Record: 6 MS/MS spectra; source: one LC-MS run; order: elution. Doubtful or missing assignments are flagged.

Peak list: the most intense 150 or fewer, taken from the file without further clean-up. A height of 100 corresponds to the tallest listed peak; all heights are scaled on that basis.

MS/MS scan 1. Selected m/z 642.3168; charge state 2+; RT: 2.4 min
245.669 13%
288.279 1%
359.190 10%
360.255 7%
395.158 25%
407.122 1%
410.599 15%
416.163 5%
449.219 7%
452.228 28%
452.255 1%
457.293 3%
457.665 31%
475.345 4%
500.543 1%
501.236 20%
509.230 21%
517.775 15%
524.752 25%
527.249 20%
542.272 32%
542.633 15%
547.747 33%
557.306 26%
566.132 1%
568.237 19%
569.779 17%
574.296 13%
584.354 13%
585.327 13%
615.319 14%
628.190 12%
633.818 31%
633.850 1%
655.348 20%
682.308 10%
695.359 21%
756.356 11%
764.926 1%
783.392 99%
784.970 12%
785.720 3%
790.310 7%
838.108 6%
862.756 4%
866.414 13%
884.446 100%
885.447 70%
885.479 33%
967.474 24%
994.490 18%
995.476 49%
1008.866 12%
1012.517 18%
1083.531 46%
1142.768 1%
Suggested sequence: EAAQTAELEH(cam)K
Conf.: 0.25
Also possible: EAAQTAELE(cam)HK, probability 0.10; none of these, probability 0.65
Peak labels (top candidate): 452.23 (y3-H2O) | 501.24 (b5) | 542.27 (y9^2) | 783.39 (y6) | 884.45 (y7) | 885.45 (y7 13C) | 994.49 (y8-H2O) | 995.48 (y8-NH3) | 1012.52 (y8) | 1083.53 (y9)

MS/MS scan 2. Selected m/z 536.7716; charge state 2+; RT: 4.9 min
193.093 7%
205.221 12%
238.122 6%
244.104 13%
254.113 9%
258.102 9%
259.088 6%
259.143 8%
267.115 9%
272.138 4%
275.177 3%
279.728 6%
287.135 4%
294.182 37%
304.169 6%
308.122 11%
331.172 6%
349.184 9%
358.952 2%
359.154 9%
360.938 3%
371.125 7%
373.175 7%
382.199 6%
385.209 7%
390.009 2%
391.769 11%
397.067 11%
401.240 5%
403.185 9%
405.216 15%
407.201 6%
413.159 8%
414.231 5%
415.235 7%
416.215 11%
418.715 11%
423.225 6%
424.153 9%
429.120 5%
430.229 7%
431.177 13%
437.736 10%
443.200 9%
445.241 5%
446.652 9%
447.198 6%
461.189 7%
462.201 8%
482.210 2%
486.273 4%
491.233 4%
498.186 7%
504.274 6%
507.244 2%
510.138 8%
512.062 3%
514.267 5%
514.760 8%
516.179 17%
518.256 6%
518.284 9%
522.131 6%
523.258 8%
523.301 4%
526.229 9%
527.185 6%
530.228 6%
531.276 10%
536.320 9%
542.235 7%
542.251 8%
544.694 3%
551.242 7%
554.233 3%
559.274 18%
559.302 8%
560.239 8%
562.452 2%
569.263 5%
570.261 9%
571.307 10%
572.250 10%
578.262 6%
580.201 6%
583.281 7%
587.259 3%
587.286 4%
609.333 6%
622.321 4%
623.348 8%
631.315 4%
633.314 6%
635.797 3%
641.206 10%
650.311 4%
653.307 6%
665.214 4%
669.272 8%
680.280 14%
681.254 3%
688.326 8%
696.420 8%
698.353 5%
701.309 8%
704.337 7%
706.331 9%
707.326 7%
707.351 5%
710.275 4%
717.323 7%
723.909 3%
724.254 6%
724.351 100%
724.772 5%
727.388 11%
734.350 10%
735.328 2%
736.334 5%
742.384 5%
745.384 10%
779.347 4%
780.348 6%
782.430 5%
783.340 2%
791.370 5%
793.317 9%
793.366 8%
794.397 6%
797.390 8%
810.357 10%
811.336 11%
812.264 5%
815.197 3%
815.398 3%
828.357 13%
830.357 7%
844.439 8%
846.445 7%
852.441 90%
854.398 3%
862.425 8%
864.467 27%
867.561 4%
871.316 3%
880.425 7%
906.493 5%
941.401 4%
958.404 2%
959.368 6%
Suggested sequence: (cam)-YKDSVEFK
Conf.: 0.85
Also possible: none of these, probability 0.15
PTMs: carbamidomethylation on the N-terminus | Elemental formula: C49H73N11O16 | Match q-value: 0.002 | From protein: Serine/threonine-protein kinase 31 (Stk31, Q99MW1) | Position in protein: 607-614 | Species: Mus musculus
Peak labels: 294.18 (y2) | 331.17 (b2-H2O) | 349.18 (b2) | 405.22 (y3-H2O) | 423.23 (y3) | 430.23 (int(KDSV)) | 431.18 (int(DSVE)) | 504.27 (y4-H2O) | 551.24 (b4) | 609.33 (y5) | 622.32 (a5) | 650.31 (b5) | 706.33 (y6-H2O) | 707.33 (y6-NH3) | 724.35 (y6) | 779.35 (b6) | 852.44 (y7)

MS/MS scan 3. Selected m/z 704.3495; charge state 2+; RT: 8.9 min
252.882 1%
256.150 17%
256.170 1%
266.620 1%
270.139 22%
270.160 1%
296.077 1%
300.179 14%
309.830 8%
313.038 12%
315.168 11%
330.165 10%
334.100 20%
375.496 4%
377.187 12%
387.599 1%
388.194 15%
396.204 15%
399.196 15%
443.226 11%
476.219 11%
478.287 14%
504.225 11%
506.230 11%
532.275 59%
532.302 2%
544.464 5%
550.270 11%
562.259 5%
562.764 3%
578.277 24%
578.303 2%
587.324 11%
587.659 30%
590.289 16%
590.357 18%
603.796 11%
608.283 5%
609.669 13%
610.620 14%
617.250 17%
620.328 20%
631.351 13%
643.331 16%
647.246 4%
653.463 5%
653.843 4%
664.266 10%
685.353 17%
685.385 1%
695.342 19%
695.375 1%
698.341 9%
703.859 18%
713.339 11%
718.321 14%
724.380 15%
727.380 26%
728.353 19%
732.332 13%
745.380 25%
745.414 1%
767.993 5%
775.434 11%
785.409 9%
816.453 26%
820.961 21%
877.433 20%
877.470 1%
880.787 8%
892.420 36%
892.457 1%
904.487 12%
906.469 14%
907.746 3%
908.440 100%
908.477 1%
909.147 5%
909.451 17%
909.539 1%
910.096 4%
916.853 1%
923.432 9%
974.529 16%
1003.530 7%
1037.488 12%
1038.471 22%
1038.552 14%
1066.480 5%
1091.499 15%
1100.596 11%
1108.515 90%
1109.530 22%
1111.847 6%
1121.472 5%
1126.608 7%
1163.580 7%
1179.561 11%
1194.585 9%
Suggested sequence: IWAEYNVAQE(cam)K
Conf.: 0.70
Also possible: none of these, probability 0.30
Peak labels: 315.17 (y2-H2O) | 443.23 (y3-H2O) | 532.28 (y4) | 631.35 (y5) | 695.34 (p-H2O^2) | 727.38 (y6-H2O) | 728.35 (y6-NH3) | 745.38 (y6) | 908.44 (y7) | 909.45 (y7 13C) | 1037.49 (y8) | 1091.50 (y9-NH3) | 1108.52 (y9)

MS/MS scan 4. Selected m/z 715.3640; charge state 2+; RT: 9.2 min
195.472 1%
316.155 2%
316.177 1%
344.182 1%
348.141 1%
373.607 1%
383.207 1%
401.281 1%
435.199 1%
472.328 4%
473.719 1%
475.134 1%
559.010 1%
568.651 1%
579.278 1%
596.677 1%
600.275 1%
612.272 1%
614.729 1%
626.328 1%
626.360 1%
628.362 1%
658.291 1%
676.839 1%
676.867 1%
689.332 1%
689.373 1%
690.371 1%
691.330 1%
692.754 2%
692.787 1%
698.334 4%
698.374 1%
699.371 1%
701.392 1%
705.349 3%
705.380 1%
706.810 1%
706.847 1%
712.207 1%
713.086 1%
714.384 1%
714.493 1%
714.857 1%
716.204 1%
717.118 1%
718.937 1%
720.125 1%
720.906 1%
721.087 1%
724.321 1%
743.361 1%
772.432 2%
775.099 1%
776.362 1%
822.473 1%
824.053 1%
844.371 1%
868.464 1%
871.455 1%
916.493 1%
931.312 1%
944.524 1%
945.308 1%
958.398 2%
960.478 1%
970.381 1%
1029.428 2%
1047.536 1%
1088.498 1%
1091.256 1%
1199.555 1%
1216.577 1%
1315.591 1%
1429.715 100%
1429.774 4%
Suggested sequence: (cam)-REEWANDALLR
Conf.: 0.35
Also possible: none of these, probability 0.65
Peak labels: 401.28 (y3) | 472.33 (y4) | 600.28 (y10-NH3^2) | 658.29 (b4) | 701.39 (y6) | 706.85 (p-NH3^2) | 772.43 (y7) | 958.40 (b7) | 1029.43 (b8) | 1199.56 (y10-NH3) | 1216.58 (y10) | 1429.72 (p)

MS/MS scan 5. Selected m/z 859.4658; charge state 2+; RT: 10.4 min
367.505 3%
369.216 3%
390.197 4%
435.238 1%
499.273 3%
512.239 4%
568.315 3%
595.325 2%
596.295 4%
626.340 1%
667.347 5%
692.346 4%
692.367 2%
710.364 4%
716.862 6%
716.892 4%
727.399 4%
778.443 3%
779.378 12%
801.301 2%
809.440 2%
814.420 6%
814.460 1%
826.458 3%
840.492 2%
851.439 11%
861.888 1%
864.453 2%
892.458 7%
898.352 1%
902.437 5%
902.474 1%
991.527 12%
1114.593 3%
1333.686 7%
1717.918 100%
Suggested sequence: TALVDNIVISH(cam)EPPR
Conf.: 0.30
Also possible: TALVDNIVISHE(cam)PPR, probability 0.10; none of these, probability 0.60
Peak labels (top candidate): 369.22 (y3) | 596.30 (b6-H2O) | 667.35 (y11^2) | 692.35 (y5) | 710.36 (b7-NH3) | 716.89 (y12^2) | 727.40 (b7) | 779.38 (y6) | 809.44 (b8-NH3) | 826.46 (b8) | 892.46 (y7) | 991.53 (y8) | 1333.69 (y11) | 1717.92 (p)

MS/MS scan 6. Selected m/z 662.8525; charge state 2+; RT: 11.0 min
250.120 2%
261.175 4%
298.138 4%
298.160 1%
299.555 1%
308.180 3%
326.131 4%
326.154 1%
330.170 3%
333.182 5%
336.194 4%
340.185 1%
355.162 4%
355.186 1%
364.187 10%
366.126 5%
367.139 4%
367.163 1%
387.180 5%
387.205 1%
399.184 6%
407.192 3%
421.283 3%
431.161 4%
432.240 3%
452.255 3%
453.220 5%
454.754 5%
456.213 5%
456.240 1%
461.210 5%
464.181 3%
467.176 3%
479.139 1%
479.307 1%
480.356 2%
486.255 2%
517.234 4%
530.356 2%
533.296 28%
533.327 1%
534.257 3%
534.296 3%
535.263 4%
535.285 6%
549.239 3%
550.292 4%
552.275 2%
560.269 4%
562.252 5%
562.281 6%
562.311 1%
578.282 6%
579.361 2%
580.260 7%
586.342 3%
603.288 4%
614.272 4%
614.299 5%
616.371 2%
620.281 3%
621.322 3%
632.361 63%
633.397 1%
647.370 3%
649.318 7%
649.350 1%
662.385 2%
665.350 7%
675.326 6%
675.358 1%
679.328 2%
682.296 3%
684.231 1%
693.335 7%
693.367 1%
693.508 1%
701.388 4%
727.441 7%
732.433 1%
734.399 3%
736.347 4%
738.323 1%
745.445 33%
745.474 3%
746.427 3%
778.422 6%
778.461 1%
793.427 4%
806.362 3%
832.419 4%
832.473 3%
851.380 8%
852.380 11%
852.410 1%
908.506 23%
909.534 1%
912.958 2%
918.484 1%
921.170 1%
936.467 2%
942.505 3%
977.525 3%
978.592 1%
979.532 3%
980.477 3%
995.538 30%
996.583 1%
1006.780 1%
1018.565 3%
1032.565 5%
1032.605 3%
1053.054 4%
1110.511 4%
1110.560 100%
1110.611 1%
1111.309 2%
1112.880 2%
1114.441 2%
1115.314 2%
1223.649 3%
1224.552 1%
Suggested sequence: TIDSYIVTGDIK
Conf.: 0.99
PTMs: none | Elemental formula: C59H97N13O21 | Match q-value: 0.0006 | From protein: Cilia- and flagella-associated protein 251 (Cfap251, E9Q743) | Position in protein: 659-670 | Species: Mus musculus
Peak labels: 330.17 (b3) | 364.19 (int(SYI)) | 366.13 (int(DSY)) | 399.18 (b4-H2O) | 432.24 (y4) | 454.75 (y8^2) | 533.30 (y5) | 534.30 (y5 13C) | 562.25 (b5-H2O) | 580.26 (b5) | 632.36 (y6) | 665.35 (a6) | 675.33 (b6-H2O) | 693.34 (b6) | 727.44 (y7-H2O) | 745.45 (y7) | 908.51 (y8) | 977.53 (y9-H2O) | 995.54 (y9) | 1110.56 (y10) | 1223.65 (y11)

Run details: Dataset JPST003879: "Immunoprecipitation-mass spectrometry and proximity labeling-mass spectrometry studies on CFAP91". The sample was prepared from Mus musculus. The study asks which proteins interact with or lie close to the radial spoke 3 protein CFAP91 in mouse testis and sperm. Testis lysates from wild-type mice and from Cfap91 knockout mice rescued with a CFAP91-BioID2-3xFLAG transgene were immunoprecipitated with anti-FLAG. Sperm from the same genotypes were biotin-labelled and streptavidin pull-downs were analysed by LC-MS/MS. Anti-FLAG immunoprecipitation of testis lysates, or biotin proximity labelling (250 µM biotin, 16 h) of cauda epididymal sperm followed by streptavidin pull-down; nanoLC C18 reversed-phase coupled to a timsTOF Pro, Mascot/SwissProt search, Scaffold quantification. The sample: method: nanoLC-MS/MS, timsTOF Pro. Peptides were produced with trypsin as the protease.